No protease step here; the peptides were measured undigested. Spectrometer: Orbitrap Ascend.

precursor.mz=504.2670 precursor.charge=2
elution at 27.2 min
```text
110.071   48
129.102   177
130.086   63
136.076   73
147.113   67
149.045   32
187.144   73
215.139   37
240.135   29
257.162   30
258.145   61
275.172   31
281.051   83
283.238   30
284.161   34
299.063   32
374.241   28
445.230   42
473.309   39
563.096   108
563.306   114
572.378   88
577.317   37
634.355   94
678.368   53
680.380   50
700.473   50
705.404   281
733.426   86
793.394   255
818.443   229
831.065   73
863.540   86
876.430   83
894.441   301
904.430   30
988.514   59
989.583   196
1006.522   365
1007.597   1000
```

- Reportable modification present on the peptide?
  No, there is none to report.

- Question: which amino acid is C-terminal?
  Lysine, K.

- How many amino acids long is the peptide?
  Number of residues: 9.

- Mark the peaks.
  {"894.44": "y8", "793.39": "y7", "129.10": "y1-H2O", "876.43": "y8-H2O", "187.14": "a2", "147.11": "y1", "130.09": "y1-NH3", "258.15": "y2-H2O", "678.37": "y6", "577.32": "y5", "215.14": "b2"}

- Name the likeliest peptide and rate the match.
  ITDTTSIEK (very strong)
Probably co-isolated: GSYKVVVQK/2 at m/z 504.30, with y2 275.17, y3 374.24, y4 473.31, y5 572.38, b6 634.36, y6 700.47, b7 733.43, y7 863.54